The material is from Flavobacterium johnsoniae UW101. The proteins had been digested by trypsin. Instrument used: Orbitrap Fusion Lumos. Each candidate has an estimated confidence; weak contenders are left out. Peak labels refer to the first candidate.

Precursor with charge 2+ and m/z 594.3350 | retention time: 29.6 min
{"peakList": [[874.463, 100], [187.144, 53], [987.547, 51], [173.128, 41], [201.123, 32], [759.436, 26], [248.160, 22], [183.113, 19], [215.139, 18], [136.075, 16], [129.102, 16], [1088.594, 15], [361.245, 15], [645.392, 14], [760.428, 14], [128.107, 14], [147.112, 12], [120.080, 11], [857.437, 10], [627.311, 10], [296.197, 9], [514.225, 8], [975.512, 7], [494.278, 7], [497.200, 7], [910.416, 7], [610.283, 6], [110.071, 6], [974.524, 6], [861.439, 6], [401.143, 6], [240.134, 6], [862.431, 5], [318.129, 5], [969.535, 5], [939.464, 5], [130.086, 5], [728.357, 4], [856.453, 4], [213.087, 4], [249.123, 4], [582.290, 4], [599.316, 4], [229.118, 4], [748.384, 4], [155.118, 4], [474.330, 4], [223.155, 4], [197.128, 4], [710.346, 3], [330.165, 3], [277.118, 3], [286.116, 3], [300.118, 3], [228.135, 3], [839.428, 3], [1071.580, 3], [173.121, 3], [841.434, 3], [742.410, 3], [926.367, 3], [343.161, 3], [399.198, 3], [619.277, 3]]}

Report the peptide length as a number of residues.
It contains 11 residues.

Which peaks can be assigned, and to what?
147.11 y1 +K; 248.16 y2 +T; 361.25 y3 +I; 474.33 y4 +I; 645.39 y6 +GN; 759.44 y7 +N; 874.46 y8 +D; 987.55 y9 +L; 494.28 y9++; 1088.59 y10 +T; 201.12 b2 +VT; 129.10 y1-H2O; 130.09 y1-NH3; 742.41 y7-NH3; 856.45 y8-H2O; 857.44 y8-NH3; 969.54 y9-H2O; 183.11 b2-H2O; 296.20 b3-H2O; 582.29 b6-H2O; 173.13 a2; 187.14 TL-CO internal; 197.13 TL-H2O internal; 215.14 TL internal; 228.14 NI internal; 229.12 LD internal; 286.12 NGN internal; 330.17 TLD internal; 343.16 LDN internal; 399.20 NGNI internal; 401.14 DNGN internal

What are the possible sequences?
VTLDNGNIITK
Estimated confidence: confident